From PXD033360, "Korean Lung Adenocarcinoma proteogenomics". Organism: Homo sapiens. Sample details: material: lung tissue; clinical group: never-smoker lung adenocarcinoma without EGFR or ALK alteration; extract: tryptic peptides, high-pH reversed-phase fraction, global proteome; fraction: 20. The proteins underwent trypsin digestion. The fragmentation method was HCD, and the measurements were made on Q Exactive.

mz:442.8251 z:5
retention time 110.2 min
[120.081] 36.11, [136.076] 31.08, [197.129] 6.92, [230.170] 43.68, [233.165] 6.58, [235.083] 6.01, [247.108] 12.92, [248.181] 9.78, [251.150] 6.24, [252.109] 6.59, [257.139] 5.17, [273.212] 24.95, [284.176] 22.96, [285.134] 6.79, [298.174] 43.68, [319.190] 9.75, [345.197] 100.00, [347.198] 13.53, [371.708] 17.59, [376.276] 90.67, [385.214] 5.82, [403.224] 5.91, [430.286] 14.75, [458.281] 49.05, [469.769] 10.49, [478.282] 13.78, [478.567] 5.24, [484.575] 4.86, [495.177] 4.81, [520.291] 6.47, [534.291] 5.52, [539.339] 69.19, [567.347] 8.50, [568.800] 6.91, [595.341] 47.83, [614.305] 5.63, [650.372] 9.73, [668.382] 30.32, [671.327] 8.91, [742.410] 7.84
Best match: [TMT6plex]-DLHFLM[Oxidation]EC[Carbamidomethyl]NHEYK[TMT6plex] (90%)
PTMs: a TMT 6/10/11-plex tag on the N-terminus, oxidation on M6, carbamidomethylation on C8 and a TMT 6/10/11-plex tag on K13
Monoisotopic mass: 2209.0702 Da
Cleavages seen: 8 of 12
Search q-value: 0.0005
Measured neutral mass: 2209.089 Da
Order taken from the database: L5-N9
Matched peaks:
[120.081] 36.11 = imm(F), [136.076] 31.08 = imm(Y), [197.129] 6.92 = ?, [230.170] 43.68 = cleaved tag, [233.165] 6.58 = ?, [235.083] 6.01 = ?, [247.108] 12.92 = ?, [248.181] 9.78 = ?, [251.150] 6.24 = internal LH, [252.109] 6.59 = internal NH, [257.139] 5.17 = internal HF-CO, [273.212] 24.95 = ?, [284.176] 22.96 = ?, [285.134] 6.79 = internal HF, [298.174] 43.68 = b3++, [319.190] 9.75 = ?, [345.197] 100.00 = b1, [347.198] 13.53 = ?, [371.708] 17.59 = b4++, [376.276] 90.67 = y1, [385.214] 5.82 = ?, [403.224] 5.91 = y4++, [430.286] 14.75 = a2, [458.281] 49.05 = b2, [469.769] 10.49 = ?, [478.282] 13.78 = ?, [478.567] 5.24 = ?, [484.575] 4.86 = ?, [495.177] 4.81 = ?, [520.291] 6.47 = ?, [534.291] 5.52 = ?, [539.339] 69.19 = y2, [567.347] 8.50 = a3, [568.800] 6.91 = ?, [595.341] 47.83 = b3, [614.305] 5.63 = ?, [650.372] 9.73 = y3-H2O, [668.382] 30.32 = y3, [671.327] 8.91 = ?, [742.410] 7.84 = b4